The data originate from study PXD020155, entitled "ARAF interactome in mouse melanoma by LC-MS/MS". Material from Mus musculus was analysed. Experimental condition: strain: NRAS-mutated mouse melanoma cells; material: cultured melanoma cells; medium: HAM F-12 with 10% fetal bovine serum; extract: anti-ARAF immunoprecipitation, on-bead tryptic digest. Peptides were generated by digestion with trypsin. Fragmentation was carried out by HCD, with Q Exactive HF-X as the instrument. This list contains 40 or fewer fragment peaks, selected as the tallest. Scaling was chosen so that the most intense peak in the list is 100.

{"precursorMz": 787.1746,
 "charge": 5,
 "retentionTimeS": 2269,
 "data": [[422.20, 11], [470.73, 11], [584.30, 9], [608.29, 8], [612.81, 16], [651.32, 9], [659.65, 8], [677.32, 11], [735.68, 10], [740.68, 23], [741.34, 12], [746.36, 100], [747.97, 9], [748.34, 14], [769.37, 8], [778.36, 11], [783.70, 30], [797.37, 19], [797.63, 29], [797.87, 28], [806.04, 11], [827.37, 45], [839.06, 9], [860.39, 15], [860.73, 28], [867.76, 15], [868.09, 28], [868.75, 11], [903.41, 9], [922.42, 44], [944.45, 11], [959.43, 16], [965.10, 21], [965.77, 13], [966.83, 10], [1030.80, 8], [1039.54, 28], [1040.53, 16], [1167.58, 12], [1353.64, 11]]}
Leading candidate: RPQYSNPPVQGEVMEGADNQGAGEQGRPVRQNM(+15.99)YR (confidence 0.55) or RPQYSNPPVQGEVM(+15.99)EGADNQGAGEQGRPVRQNMYR (confidence 0.35)
Interpreted peaks (first sequence): 422.20 is b7++, 470.73 is b8++, 584.30 is b10++, 612.81 is b11++, 659.65 is y17+++, 677.32 is b12++, 740.68 is y20+++, 746.36 is b6, 783.70 is y21+++, 827.37 is y22+++, 860.39 is y23+++, 903.41 is y24+++, 922.42 is y25+++, 965.10 is y26+++, 1039.54 is b9, 1167.58 is b10, 1353.64 is b12